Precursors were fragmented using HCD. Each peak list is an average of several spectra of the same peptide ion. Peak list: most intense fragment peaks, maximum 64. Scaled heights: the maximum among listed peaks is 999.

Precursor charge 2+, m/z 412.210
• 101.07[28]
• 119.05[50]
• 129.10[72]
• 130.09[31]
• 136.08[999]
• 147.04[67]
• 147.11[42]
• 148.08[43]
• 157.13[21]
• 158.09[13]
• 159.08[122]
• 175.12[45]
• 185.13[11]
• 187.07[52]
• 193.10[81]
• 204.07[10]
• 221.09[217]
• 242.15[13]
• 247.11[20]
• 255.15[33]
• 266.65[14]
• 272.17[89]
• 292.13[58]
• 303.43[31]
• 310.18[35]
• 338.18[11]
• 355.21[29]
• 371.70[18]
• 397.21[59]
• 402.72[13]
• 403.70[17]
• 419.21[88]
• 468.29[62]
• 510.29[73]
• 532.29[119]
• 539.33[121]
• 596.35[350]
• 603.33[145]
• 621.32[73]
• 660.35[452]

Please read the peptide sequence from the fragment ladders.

The uncharged mass of the precursor at m/z 412.210 (2+) is 822.405 Da.

y series read C-terminus first; origin at water plus a proton (19.018):
y1 175.12: +156.10 = R
y2 272.17: +97.05 = P
y3 419.21: +147.04 = M(+15.99)
y4 532.29: +113.08 = L/I
y5 603.33: +71.04 = A
y6 660.35: +57.02 = G
Taking the last y ion from MH+ leaves 163.06 = Y

b ladder, read from the N-terminal end, beginning with a proton (1.007):
b2 221.09: +220.08 = maybe G + Y; order not shown
b3 292.13: +71.04 = A

The peptide assignment is YGALM[+15.9949]PR, for which the calculated mass is 822.406 Da. The ladders do not distinguish L from I.

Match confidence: near certain, 99%
Interpreted peaks: immonium Y 136.08; internal AL-28 157.13; y1-17 158.09; y1 175.12; internal AL 185.13; a2 193.10; b2 221.09; internal GAL 242.15; y2-17 255.15; y4(2+) 266.65; y2 272.17; b3 292.13; y3-64 355.21; precursor-17(2+) 403.70; y3 419.21; y4-64 468.29; y4 532.29; y5-64 539.33; y6-64 596.35; y5 603.33; y6 660.35